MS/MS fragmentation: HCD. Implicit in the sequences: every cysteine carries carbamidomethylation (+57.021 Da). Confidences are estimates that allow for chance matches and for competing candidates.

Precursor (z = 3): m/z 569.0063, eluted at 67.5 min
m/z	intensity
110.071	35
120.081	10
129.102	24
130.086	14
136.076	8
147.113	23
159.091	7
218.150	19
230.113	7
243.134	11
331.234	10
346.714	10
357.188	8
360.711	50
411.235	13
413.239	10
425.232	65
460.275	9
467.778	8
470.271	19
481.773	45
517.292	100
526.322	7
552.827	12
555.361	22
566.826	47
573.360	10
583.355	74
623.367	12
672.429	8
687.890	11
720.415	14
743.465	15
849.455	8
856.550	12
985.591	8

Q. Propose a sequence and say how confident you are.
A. RAEILHEIAVLELAK [near certain, 99%]

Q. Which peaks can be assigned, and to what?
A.
* 517.292 = b9^2
* 583.355 = b5
* 425.232 = b7^2
* 360.711 = b6^2
* 566.826 = b10^2
* 481.773 = b8^2
* 110.071 = imm H
* 129.102 = y1-H2O
* 147.113 = y1
* 555.361 = a5
* 470.271 = b4
* 218.150 = y2
* 743.465 = y7
* 720.415 = b6
* 130.086 = y1-NH3
* 623.367 = b11^2
* 856.550 = y8
* 552.827 = y10-H2O^2
* 687.890 = b12^2
* 243.134 = EI internal
* 331.234 = y3
* 573.360 = y5
* 413.239 = EIAV internal
* 460.275 = y4
* 357.188 = b3
* 672.429 = y6
* 985.591 = y9
* 849.455 = b7

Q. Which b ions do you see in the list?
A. b3, b4, b5, b6, b7, b8, b9, b10, b11 and b12.

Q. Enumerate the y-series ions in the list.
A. y1, y2, y3, y4, y5, y6, y7, y8 and y9.

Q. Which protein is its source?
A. Serine/threonine-protein kinase 17B (STK17B, O94768), residues 74 to 88.